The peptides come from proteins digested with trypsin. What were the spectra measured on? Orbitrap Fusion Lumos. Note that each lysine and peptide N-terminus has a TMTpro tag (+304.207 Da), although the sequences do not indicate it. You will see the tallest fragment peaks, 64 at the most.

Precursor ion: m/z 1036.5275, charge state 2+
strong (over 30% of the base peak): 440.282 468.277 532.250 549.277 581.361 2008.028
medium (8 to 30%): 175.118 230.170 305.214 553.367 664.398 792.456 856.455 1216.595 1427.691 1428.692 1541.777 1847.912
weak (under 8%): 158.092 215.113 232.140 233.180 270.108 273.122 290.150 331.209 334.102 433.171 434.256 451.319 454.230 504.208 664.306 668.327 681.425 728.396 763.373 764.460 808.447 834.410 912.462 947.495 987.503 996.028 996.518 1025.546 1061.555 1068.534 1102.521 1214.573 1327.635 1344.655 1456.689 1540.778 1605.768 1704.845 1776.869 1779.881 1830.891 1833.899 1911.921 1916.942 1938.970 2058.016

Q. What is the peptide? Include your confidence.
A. YLM[Oxidation]QPDGLAVDW[Dioxidation]VGR - 0.90

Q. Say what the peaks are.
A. 175.118 = y1 +R, 232.140 = y2 +G, 331.209 = y3 +V, 549.277 = y4 +W[Dioxidation], 664.306 = y5 +D, 763.373 = y6 +V, 834.410 = y7 +A, 947.495 = y8 +L, 1216.595 = y11 +PDG, 1344.655 = y12 +Q, 468.277 = b1 +Y, 581.361 = b2 +L, 728.396 = b3 +M[Oxidation], 856.455 = b4 +Q, 1068.534 = b6 +PD, 158.092 = y1-17, 215.113 = y2-17, 532.250 = y4-17, 1102.521 = y10-17, 1327.635 = y12-17, 1427.691 = y13-64, 1540.778 = y14-64, 664.398 = b3-64, 792.456 = b4-64, 1061.555 = b7-64, 440.282 = a1, 553.367 = a2, 270.108 = PDG internal, 334.102 = DW[Dioxidation] internal, 433.171 = VDW[Dioxidation] internal, 454.230 = PDGLA internal, 504.208 = AVDW[Dioxidation] internal, 305.214 = intact tag

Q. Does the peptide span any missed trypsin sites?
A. No site was missed.